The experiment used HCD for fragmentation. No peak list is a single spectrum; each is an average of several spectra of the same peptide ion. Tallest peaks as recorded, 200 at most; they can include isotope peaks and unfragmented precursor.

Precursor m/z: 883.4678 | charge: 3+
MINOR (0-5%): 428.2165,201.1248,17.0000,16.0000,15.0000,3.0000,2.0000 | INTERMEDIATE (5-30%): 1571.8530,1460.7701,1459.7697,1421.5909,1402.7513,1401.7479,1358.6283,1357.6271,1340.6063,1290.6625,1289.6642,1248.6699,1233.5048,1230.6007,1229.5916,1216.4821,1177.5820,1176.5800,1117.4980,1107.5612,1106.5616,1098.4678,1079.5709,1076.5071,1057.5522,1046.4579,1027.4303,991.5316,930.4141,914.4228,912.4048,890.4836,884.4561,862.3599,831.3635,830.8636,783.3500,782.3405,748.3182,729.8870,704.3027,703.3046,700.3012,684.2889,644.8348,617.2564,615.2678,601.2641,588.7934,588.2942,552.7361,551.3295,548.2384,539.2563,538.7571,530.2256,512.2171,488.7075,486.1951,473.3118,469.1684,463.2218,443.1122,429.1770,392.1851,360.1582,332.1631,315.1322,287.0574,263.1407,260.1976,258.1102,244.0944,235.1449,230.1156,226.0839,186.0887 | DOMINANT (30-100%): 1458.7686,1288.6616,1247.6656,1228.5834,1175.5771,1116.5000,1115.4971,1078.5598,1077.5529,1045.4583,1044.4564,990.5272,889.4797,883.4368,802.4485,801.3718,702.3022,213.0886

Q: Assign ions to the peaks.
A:
- 235.1449: a2
- 260.1976: y2
- 263.1407: b2
- 360.1582: internal TSGN
- 392.1851: b3
- 463.2218: b4
- 473.3118: y4
- 538.7571: b10^2+
- 539.2563: b10^2+ 13C
- 588.2942: b11^2+
- 588.7934: b11^2+ 13C
- 644.8348: b12^2+
- 729.8870: b14^2+
- 802.4485: y8
- 889.4797: y9
- 890.4836: y9 13C
- 990.5272: y10
- 991.5316: y10 13C
- 1076.5071: b10
- 1077.5529: y11
- 1078.5598: y11 13C
- 1079.5709: y11 13C2
- 1175.5771: b11
- 1176.5800: b11 13C
- 1177.5820: b11 13C2
- 1247.6656: y13
- 1248.6699: y13 13C
- 1288.6616: b12
- 1289.6642: b12 13C
- 1290.6625: b12 13C2
- 1401.7479: b13
- 1402.7513: b13 13C
- 1458.7686: b14
- 1459.7697: b14 13C
- 1460.7701: b14 13C2
- 1571.8530: b15

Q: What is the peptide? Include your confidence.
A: YVEAVGREGDVLLGISTSGNSANVIK (almost certain)

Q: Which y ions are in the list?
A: y2, y4, y8, y9, y10, y11 and y13.

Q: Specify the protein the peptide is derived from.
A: Phosphoheptose isomerase (gmhA, P63224), residues 104 to 129.

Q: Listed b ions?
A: b2, b3, b4, b10, b11, b12, b13, b14 and b15.